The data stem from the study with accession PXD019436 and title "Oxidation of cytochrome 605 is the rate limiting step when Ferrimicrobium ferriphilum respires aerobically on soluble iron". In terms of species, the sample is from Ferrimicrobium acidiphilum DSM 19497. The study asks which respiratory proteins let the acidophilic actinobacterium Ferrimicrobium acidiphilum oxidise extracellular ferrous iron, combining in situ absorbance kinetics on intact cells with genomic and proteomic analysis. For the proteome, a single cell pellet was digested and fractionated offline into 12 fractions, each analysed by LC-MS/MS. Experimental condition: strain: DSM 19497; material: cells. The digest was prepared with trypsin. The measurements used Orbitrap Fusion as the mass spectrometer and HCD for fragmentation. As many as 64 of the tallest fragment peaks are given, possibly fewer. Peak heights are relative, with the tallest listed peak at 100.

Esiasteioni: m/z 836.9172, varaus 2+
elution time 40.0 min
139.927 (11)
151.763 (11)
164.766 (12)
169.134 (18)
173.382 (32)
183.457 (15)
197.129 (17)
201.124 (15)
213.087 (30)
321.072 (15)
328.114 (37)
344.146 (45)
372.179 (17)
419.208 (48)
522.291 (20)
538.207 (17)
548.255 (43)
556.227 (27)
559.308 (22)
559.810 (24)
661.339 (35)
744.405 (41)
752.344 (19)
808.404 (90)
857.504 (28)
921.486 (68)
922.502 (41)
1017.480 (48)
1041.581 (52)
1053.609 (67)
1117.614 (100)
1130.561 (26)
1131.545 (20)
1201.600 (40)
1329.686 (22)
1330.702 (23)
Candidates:
* IDDPDPVLFLEPM(+15.99)R: 95%
Monoisotopic mass: 1671.8178 Da
Error: +1.2 ppm
Protein match: Pyruvate dehydrogenase E1 component subunit beta (pdhB, A0A0D8FUC0)
Position in protein: 162-175
Organism: Ferrimicrobium acidiphilum
Neutral mass: 1671.820 Da
Interpreted peaks: y3 at 419.21 | y4 at 548.26 | y5 at 661.34 | y6 at 808.40 | y7 at 921.49 | y9 at 1117.61 | y9++ at 559.31 | y11 at 1329.69 | b3 at 344.15 | b5 at 556.23 | b7 at 752.34 | y6-CH4SO at 744.41 | y9-CH4SO at 1053.61 | b5-H2O at 538.21 | a2 at 201.12 | internal PV-CO at 169.13 | internal PV at 197.13 | internal DP at 213.09 | internal DDP at 328.11 | internal PDPVL at 522.29 | y9++ isotope at 559.81